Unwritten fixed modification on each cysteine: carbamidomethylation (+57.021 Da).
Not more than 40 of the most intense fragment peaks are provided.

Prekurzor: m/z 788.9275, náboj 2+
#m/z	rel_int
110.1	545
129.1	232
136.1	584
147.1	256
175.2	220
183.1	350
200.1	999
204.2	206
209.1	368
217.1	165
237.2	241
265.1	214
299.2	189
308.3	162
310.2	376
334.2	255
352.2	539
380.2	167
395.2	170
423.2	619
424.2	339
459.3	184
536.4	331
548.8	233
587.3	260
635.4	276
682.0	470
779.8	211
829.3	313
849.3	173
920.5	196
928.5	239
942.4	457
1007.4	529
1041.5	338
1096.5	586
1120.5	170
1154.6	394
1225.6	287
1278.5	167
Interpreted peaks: 147.1 y1, 310.2 y2, 424.2 y3, 587.3 y4, 829.3 y6, 942.4 y7, 1041.5 y8, 1154.6 y9, 1225.6 y10, 682.0 y11(2+), 352.2 b3, 423.2 b4, 536.4 b5, 635.4 b6, 129.1 y1-H2O, 334.2 b3-H2O, 395.2 a4, 779.8 prec-H2O(2+), 110.1 immonium H, 136.1 immonium Y
Candidates:
- LTHALVINQYNYK - 99%
Precursor error: -0.3 ppm | Bond coverage: 10 of 12 | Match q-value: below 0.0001 | Protein's organism: Salmonella phage | Precursor neutral mass: 1575.840 Da | Stretches of unproven order: L1-T2, N8-Q9

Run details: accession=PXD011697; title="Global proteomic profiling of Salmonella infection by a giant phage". Taxonomy: Salmonella phage SPN3US. Sample conditions: material: cells; medium: M9CA medium with glucose. Digestion protease: trypsin. The data come from Orbitrap Fusion Lumos. Expect fragment mass errors of up to 0.5 m/z.